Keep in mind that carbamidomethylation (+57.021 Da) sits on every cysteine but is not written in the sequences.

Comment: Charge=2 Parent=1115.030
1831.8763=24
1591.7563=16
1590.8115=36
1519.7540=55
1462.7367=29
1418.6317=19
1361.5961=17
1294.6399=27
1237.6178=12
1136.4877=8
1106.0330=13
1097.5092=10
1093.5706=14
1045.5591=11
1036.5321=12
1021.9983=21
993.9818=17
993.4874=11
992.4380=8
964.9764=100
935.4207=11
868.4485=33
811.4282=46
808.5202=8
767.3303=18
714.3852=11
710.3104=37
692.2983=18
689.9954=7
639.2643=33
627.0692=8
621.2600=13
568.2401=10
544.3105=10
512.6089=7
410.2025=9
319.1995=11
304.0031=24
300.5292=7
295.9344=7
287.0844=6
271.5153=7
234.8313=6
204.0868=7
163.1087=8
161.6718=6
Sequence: none found

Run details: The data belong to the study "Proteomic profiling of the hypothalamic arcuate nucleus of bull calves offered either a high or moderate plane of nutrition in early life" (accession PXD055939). Organism: Bos taurus. Experimental condition: material: hypothalamic arcuate nucleus. The protease used was trypsin. Fragmentation was carried out by HCD, with Q Exactive HF as the instrument.